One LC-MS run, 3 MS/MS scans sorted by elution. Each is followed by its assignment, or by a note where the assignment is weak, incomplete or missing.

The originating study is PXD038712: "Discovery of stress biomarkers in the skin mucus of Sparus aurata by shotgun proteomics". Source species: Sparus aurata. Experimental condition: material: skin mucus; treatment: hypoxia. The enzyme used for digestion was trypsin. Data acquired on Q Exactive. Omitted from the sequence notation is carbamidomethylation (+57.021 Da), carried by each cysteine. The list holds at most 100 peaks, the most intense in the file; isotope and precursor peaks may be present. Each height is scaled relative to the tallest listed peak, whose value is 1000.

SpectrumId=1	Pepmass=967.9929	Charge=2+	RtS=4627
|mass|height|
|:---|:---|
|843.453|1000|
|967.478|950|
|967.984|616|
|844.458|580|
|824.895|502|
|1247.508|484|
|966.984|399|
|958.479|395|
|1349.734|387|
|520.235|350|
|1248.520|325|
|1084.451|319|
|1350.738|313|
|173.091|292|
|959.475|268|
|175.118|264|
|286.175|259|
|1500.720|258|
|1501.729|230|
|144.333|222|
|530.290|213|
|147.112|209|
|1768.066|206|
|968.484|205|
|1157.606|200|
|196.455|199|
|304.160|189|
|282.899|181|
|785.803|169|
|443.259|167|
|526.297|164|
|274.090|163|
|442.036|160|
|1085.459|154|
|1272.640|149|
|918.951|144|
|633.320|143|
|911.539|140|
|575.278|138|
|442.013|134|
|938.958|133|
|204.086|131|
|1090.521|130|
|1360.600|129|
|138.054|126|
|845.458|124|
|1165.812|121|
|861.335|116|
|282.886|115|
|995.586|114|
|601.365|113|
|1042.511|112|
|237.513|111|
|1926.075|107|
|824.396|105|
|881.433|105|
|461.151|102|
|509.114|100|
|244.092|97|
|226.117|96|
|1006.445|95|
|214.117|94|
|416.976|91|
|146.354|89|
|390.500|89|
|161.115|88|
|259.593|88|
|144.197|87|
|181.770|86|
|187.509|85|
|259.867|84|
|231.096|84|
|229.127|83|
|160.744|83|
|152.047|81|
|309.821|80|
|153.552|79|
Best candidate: unassigned

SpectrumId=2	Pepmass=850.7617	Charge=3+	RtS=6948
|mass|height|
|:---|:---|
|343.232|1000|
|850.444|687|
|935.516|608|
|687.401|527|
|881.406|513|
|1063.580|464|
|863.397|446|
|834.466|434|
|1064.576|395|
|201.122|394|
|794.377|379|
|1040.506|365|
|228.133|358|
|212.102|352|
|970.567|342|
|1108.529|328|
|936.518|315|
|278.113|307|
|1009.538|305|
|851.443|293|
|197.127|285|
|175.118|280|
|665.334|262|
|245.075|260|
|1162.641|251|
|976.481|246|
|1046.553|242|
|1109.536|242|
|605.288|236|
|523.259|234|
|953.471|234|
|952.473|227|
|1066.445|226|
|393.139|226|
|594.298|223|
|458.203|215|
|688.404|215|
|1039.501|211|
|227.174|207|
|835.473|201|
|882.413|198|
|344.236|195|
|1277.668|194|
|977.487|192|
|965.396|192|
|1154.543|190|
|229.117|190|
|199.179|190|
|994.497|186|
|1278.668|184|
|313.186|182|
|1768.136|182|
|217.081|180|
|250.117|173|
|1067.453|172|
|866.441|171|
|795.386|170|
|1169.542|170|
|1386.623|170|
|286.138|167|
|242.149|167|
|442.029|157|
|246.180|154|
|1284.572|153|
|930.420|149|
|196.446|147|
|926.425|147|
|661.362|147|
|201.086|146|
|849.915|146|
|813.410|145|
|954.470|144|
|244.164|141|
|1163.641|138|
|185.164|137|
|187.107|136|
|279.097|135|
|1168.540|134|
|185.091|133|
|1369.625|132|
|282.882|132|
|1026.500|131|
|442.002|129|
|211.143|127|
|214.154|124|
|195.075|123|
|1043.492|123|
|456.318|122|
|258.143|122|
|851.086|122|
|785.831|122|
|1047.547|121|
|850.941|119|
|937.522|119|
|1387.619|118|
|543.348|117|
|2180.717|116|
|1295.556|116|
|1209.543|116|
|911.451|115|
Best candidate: unidentified

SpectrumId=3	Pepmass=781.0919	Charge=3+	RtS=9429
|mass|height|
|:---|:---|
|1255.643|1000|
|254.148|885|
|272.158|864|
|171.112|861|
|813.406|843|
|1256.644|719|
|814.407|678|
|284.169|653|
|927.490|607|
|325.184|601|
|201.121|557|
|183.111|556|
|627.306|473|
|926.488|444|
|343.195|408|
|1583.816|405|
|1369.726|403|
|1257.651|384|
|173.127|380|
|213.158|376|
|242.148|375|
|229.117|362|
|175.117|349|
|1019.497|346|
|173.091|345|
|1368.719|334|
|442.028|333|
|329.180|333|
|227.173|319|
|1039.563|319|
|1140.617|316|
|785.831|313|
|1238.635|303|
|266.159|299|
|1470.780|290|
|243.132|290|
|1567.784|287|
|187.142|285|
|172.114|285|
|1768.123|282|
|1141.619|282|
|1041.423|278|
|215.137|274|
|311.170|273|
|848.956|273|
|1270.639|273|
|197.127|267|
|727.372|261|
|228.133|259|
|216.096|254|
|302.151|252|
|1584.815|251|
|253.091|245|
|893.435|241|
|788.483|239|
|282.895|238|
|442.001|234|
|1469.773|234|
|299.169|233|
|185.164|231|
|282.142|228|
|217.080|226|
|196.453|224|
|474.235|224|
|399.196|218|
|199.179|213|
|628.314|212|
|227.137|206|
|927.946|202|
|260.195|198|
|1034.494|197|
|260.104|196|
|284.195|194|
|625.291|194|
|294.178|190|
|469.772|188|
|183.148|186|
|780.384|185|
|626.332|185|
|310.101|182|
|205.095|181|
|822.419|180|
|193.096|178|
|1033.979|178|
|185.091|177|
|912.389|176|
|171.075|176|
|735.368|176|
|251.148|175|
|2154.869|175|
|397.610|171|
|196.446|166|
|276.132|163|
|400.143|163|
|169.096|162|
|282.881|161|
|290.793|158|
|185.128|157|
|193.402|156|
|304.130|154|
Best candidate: unidentified